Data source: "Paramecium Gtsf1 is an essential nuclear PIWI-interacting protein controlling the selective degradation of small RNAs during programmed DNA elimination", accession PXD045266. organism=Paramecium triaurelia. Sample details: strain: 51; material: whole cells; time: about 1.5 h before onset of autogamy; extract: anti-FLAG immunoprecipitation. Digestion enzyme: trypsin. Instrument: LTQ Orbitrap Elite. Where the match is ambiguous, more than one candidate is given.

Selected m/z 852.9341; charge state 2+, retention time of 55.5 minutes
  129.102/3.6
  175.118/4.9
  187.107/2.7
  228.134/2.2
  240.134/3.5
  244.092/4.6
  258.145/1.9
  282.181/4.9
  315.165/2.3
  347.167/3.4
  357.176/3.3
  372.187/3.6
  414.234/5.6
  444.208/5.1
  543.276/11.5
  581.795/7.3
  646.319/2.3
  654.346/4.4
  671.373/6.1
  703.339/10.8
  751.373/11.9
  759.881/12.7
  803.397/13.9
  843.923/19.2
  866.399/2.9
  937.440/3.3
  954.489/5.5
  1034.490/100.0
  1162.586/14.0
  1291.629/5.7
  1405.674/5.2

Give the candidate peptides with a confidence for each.
VSLNEKPSDQFLGDR
Confidence: 0.99

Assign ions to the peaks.
1034.490 (y9+); 843.923 (precursor-H2O++); 1162.586 (y10+); 803.397 (y14++); 759.881 (y13++); 751.373 (y13-NH3++); 543.276 (b5+); 703.339 (y12++); 581.795 (y10++); 671.373 (b6+); 1291.629 (y11+); 414.234 (b4+); 1405.674 (y12+); 444.208 (SLNE internal); 282.181 (b3-H2O+); 175.118 (y1+); 244.092 (NE internal); 654.346 (b6-NH3+); 372.187 (NEK internal); 240.134 (EK-H2O internal); 347.167 (y3+); 937.440 (y8+); 357.176 (LNE internal); 187.107 (b2+); 646.319 (y11++); 315.165 (SLN internal); 228.134 (LN internal); 258.145 (EK internal)